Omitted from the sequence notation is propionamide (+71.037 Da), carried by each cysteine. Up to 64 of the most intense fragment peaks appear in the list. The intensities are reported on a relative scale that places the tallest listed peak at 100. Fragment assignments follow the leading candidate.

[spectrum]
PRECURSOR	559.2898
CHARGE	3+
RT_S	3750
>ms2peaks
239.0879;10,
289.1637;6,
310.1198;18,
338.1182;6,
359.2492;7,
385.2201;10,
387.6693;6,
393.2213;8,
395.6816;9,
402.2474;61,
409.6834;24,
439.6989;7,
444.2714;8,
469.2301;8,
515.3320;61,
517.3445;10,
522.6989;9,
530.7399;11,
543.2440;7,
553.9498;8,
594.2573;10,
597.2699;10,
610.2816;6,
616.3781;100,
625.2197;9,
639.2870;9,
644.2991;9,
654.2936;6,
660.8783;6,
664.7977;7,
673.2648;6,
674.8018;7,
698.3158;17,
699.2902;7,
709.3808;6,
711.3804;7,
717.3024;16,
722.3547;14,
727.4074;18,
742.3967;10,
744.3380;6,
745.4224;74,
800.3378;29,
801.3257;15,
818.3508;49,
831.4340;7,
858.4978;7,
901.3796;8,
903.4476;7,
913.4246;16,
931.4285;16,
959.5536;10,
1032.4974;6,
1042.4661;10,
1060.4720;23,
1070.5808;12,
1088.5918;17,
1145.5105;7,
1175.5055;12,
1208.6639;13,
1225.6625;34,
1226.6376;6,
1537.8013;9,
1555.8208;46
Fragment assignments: 289.16 (y_2), 310.12 (a_2), 338.12 (b_2), 385.22 (y_3-NH3), 402.25 (y_3), 409.68 (b_6++), 515.33 (y_4), 530.74 (b_8++), 616.38 (y_5), 660.88 (y_11-H2O++), 699.29 (b_5-H2O), 717.30 (b_5), 727.41 (y_6-H2O), 742.40 (y_12-H2O++), 745.42 (y_6), 800.34 (b_6-H2O), 818.35 (b_6), 858.50 (y_7), 913.42 (b_7-H2O), 931.43 (b_7), 959.55 (y_8), 1042.47 (b_8-H2O), 1060.47 (b_8), 1070.58 (y_9-H2O), 1088.59 (y_9), 1225.66 (y_10)
Sequence: CYLHETLETIINR (0.99)
Modified residues: only the fixed ones; Elemental formula: C73H118N20O23S; Theoretical neutral mass: 1674.8399 Da; Error: +4.5 ppm; Backbone bonds with an ion: 10 of 12; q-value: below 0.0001; Precursor neutral mass: 1674.848 Da

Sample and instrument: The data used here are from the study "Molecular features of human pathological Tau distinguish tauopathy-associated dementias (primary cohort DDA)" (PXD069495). Sample species: Homo sapiens. The sample: material: cerebral cortex; clinical group: chronic traumatic encephalopathy; extract: sarkosyl-insoluble fraction. Cleavage enzyme: trypsin. Measured on timsTOF Pro.